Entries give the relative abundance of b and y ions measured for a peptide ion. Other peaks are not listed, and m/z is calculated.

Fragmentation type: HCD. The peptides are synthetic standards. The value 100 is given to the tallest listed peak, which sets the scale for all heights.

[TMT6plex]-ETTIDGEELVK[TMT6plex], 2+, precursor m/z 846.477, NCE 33
359.213 (39) <b1>
376.276 (74) <y1>
460.260 (21) <b2>
475.344 (26) <y2>
561.308 (28) <b3>
588.428 (21) <y3>
674.392 (26) <b4>
717.471 (18) <y4>
789.419 (100) <b5>
903.535 (85) <y6>
975.483 (25) <b7>
1018.562 (31) <y7>
1104.526 (34) <b8>
1131.646 (15) <y8>
1217.610 (35) <b9>
1232.694 (13) <y9>
1316.678 (27) <b10>
1333.741 (21) <y10>

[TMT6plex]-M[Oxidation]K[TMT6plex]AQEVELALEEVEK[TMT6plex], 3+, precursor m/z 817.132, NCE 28
367.735 (2) <b2²⁺>
376.276 (71) <y1>
377.206 (3) <b1>
403.254 (3) <b3²⁺>
467.283 (7) <b4²⁺>
505.318 (81) <y2>
531.805 (39) <b5²⁺>
581.339 (29) <b6²⁺>
604.387 (66) <y3>
645.860 (100) <b7²⁺>
702.402 (84) <b8²⁺>
733.429 (72) <y4>
737.921 (89) <b9²⁺>
794.463 (22) <b10²⁺>
805.501 (2) <b3>
858.984 (18) <b11²⁺>
862.472 (87) <y5>
923.505 (14) <b12²⁺>
973.039 (4) <b13²⁺>
975.556 (66) <y6>
1037.096 (9) <y14²⁺>
1046.593 (57) <y7>
1062.602 (4) <b5>
1159.677 (20) <y8>
1161.670 (6) <b6>
1288.720 (17) <y9>
1290.713 (10) <b7>
1387.788 (7) <y10>
1403.797 (5) <b8>
1474.834 (5) <b9>
1516.831 (2) <y11>
1715.927 (2) <y13>
1716.961 (2) <b11>

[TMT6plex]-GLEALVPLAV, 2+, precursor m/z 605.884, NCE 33
118.086 (2) <y1>
189.123 (9) <y2>
302.207 (3) <y3>
399.260 (40) <y4>
498.329 (1) <y5>
529.318 (5) <b3>
600.355 (21) <b4>
713.440 (74) <b5>
812.508 (100) <b6>
1022.645 (3) <b8>

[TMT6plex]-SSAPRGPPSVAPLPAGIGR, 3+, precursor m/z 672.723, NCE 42
175.119 (100) <y1>
232.140 (17) <y2>
285.672 (16) <y6²⁺>
317.202 (18) <b1>
364.716 (37) <b5²⁺>
393.227 (11) <b6²⁺>
402.246 (22) <y4>
404.234 (29) <b2>
475.271 (82) <b3>
533.796 (30) <b9²⁺>
570.336 (72) <y6>
583.330 (46) <b10²⁺>
616.362 (12) <y13²⁺>
618.849 (84) <b11²⁺>
667.375 (36) <b12²⁺>
683.420 (17) <y7>
723.917 (39) <b13²⁺>
728.425 (11) <b5>
772.443 (9) <b14²⁺>
780.473 (64) <y8>
836.473 (8) <b16²⁺>
850.484 (8) <y18²⁺>
851.510 (36) <y9>
921.525 (12) <b18²⁺>
950.578 (12) <y10>
1037.610 (13) <y11>
1066.584 (7) <b9>
1134.663 (18) <y12>
1231.716 (9) <y13>
1236.690 (7) <b11>
1288.737 (14) <y14>

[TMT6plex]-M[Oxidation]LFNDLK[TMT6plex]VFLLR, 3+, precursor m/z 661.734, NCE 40
175.119 (93) <y1>
288.203 (8) <y2>
377.206 (7) <b1>
401.287 (8) <y3>
490.290 (8) <b2>
502.845 (7) <y6²⁺>
548.355 (16) <y4>
559.387 (100) <y7²⁺>
616.900 (7) <y8²⁺>
647.424 (15) <y5>
668.889 (16) <b7²⁺>
673.922 (8) <y9²⁺>
718.423 (7) <b8²⁺>
747.456 (19) <y10²⁺>
791.957 (5) <b9²⁺>
803.998 (28) <y11²⁺>
848.499 (4) <b10²⁺>
866.428 (7) <b5>
1004.682 (6) <y6>
1117.766 (5) <y7>
1232.793 (4) <y8>
1336.770 (4) <b7>
1346.836 (7) <y9>
1493.904 (5) <y10>

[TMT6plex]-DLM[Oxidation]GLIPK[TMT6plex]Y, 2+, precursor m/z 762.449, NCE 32
345.197 (17) <b1>
458.281 (13) <b2>
539.339 (3) <y2>
605.317 (5) <b3>
636.392 (100) <y3>
662.338 (4) <b4>
671.912 (9) <b8²⁺>
749.476 (15) <y4>
775.422 (22) <b5>
862.560 (3) <y5>
888.506 (32) <b6>
919.581 (12) <y6>
1066.617 (4) <y7>
1179.701 (3) <y8>

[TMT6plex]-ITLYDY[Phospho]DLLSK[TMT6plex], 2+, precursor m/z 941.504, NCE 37
343.254 (100) <b1>
376.276 (82) <y1>
444.302 (47) <b2>
463.308 (56) <y2>
557.386 (34) <b3>
576.392 (30) <y3>
689.476 (45) <y4>
720.449 (18) <b4>
804.503 (12) <y5>
835.476 (33) <b5>
1047.532 (19) <y6>
1162.559 (13) <y7>
1193.533 (32) <b7>
1306.617 (12) <b8>
1325.623 (11) <y8>
1419.701 (6) <b9>
1438.707 (8) <y9>
1539.755 (6) <y10>

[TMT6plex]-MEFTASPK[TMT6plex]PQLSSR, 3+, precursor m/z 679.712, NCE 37
175.119 (59) <y1>
262.151 (12) <y2>
344.193 (2) <y6²⁺>
349.183 (15) <y3>
361.211 (41) <b1>
462.267 (31) <y4>
490.253 (67) <b2>
571.348 (75) <y8²⁺>
590.326 (5) <y5>
614.864 (34) <y9²⁺>
637.322 (41) <b3>
650.383 (14) <y10²⁺>
675.878 (91) <b8²⁺>
687.378 (100) <y6>
700.907 (19) <y11²⁺>
738.369 (43) <b4>
774.441 (37) <y12²⁺>
788.434 (24) <b10²⁺>
809.406 (46) <b5>
838.962 (24) <y13²⁺>
844.976 (8) <b11²⁺>
888.492 (6) <b12²⁺>
896.439 (53) <b6>
932.008 (39) <b13²⁺>
1044.636 (6) <y7>
1141.689 (37) <y8>
1228.721 (18) <y9>
1299.758 (10) <y10>
1400.806 (7) <y11>
1547.874 (3) <y12>

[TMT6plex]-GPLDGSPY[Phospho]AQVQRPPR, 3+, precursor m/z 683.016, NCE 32
175.119 (17) <y1>
263.166 (25) <y4²⁺>
272.172 (7) <y2>
287.192 (16) <b1>
327.196 (33) <y5²⁺>
369.224 (58) <y3>
376.730 (27) <y6²⁺>
440.759 (15) <y7²⁺>
476.278 (17) <y8²⁺>
497.328 (8) <b3>
525.326 (3) <y4>
612.355 (75) <b4>
646.319 (38) <y10²⁺>
653.384 (4) <y5>
669.377 (18) <b5>
689.835 (9) <y11²⁺>
718.346 (100) <y12²⁺>
752.453 (4) <y6>
756.409 (45) <b6>
775.859 (5) <y13²⁺>
832.401 (6) <y14²⁺>
839.911 (46) <b13²⁺>
880.928 (10) <y15²⁺>
936.964 (10) <b15²⁺>
1096.491 (5) <b8>
1167.528 (3) <b9>
1291.631 (4) <y10>
1295.587 (4) <b10>
1394.656 (4) <b11>
1522.714 (3) <b12>

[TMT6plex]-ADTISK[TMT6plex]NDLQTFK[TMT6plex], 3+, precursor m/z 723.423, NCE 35
301.207 (14) <b1>
376.276 (57) <y1>
416.234 (57) <b2>
517.282 (14) <b3>
523.344 (21) <y2>
537.832 (7) <b6²⁺>
594.853 (7) <b7²⁺>
624.392 (36) <y3>
630.366 (21) <b4>
652.367 (100) <b8²⁺>
708.909 (14) <b9²⁺>
752.450 (21) <y4>
772.938 (14) <b10²⁺>
823.462 (14) <b11²⁺>
865.534 (50) <y5>
877.017 (14) <y11²⁺>
1094.604 (7) <y7>